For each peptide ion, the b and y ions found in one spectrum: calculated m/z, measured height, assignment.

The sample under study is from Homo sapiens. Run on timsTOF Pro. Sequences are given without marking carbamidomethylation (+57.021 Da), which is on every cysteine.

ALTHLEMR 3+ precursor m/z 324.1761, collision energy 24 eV
BEGIN PEAKS
306.159 (22) (y2)
435.202 (20) (y3)
548.286 (100) (y4)
685.345 (25) (y5)
786.393 (16) (y6)
END PEAKS

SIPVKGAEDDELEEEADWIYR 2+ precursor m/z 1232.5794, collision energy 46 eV
BEGIN PEAKS
451.266 (60) (y3)
582.361 (66) (b6)
637.346 (27) (y4)
823.410 (53) (y6)
897.468 (42) (b9)
952.452 (100) (y7)
1012.495 (82) (b10)
1081.495 (60) (y8)
END PEAKS

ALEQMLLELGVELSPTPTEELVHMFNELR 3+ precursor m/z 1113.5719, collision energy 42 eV
BEGIN PEAKS
442.230 (69) (b4)
473.732 (100) (y7^2)
573.270 (31) (b5)
644.329 (46) (y10^2)
686.354 (55) (b6)
799.438 (68) (b7)
906.951 (57) (y15^2)
928.481 (24) (b8)
946.456 (43) (y7)
950.467 (51) (y16^2)
1007.009 (76) (y17^2)
1041.565 (50) (b9)
1045.525 (48) (y8)
1071.530 (7) (y18^2)
1098.586 (54) (b10)
1149.575 (50) (y20^2)
1270.639 (60) (y22^2)
1383.723 (60) (y24^2)
END PEAKS

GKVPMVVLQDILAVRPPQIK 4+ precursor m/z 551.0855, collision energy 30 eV
BEGIN PEAKS
260.197 (48) (y2)
285.192 (56) (b3)
356.215 (56) (b7^2)
382.245 (65) (b4)
485.308 (100) (y4)
513.285 (65) (b5)
582.361 (88) (y5)
612.354 (47) (b6)
689.414 (74) (y12^2)
711.422 (31) (b7)
738.462 (50) (y6)
745.956 (69) (y13^2)
837.531 (44) (y7)
908.568 (65) (y8)
1021.652 (41) (y9)
1067.592 (73) (b10)
END PEAKS